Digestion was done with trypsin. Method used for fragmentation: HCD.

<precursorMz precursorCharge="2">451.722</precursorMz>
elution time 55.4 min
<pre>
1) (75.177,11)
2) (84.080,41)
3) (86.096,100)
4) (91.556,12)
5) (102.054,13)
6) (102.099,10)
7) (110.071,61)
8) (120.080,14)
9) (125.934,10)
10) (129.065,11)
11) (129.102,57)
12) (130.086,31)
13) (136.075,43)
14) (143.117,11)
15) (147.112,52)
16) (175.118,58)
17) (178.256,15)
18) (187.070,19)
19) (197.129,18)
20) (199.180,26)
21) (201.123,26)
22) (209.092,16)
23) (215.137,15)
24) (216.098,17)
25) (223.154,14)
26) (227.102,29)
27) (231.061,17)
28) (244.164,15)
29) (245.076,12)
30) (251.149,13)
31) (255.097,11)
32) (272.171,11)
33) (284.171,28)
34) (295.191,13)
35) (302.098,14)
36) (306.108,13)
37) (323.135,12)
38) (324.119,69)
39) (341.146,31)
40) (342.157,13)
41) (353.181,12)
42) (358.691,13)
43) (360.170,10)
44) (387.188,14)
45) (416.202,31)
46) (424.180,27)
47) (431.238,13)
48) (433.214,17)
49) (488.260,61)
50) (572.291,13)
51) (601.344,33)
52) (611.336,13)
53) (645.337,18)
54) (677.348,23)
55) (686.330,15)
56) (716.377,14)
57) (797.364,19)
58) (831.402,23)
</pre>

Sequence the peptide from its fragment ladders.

The neutral mass of the precursor (m/z 451.722, 2+) is 901.429 Da.

y ladder, starting at 19.018 for water plus a proton, read from the C-terminus:
y1 147.112: +128.094 = K
y2 284.171: +137.059 = H
y3 431.238: +147.067 = F
y4 488.260: +57.022 = G
y5 601.344: +113.084 = L/I
y6 716.377: +115.033 = D
y7 831.402: +115.025 = possibly D
Step from the last y ion to MH+: 71.03 = A

b ions, from the N-terminus, starting at a proton (1.007):
b(n) 187.070: +186.063 = perhaps W, or A + D, or E + G (order unknown)
b(n) 302.098: +115.028 = D

The steps fix A<gap 115.025>DLGFHK, where a mass stands for residues that they leave open. L = Leu or Ile.

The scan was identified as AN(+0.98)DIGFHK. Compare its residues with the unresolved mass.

The gap of 115.025 is N(+0.98), calculated 115.027.
Its calculated mass is 901.429 Da, and the precursor gives 901.429.

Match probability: 0.99
Annotation:
86.096: Imm-L/I
488.260: y4
110.071: Imm-H
129.102: y1-H2O
147.112: y1
84.080: Imm-K-NH3
601.344: y5
130.086: y1-NH3
416.202: y7^2
284.171: y2
831.402: y7
187.070: b2
120.080: Imm-F
716.377: y6
302.098: b3
431.238: y3
342.157: int. GFH
358.691: y6^2